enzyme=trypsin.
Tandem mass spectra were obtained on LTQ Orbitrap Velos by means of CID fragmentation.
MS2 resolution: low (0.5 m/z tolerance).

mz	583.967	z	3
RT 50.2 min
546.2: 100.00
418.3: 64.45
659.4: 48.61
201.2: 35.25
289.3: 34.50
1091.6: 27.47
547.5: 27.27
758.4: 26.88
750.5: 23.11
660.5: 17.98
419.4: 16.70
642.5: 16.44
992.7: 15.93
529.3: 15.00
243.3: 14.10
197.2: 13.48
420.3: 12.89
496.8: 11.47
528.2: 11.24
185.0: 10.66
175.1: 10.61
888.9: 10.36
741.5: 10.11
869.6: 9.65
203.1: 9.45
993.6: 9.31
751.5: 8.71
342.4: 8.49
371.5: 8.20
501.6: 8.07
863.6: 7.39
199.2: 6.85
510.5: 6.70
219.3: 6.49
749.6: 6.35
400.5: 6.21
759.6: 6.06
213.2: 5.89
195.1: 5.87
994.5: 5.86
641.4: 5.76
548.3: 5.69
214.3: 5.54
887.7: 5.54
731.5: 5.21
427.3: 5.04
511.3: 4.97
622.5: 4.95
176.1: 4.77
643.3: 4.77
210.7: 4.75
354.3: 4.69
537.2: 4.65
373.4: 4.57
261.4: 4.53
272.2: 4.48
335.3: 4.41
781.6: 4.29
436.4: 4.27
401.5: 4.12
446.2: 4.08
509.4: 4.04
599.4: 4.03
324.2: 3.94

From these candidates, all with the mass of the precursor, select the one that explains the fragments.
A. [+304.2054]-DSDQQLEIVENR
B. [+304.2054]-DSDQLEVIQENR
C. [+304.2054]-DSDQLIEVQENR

(B)

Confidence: high, 99%
Peak assignments: y4 or b7++ 546.2, y3 418.3, y5 659.4, y2 289.3, b7 1091.6, y6 758.4, b4 750.5, y5 M+1 660.5, y3 M+1 419.4, y4-NH3 529.3, b6++ 496.8, y4-H2O 528.2, y1 175.1, b4 M+1 751.5, b5 863.6, y6 M+1 759.6, y5-H2O 641.4, b10++ 731.5, y2-NH3 272.2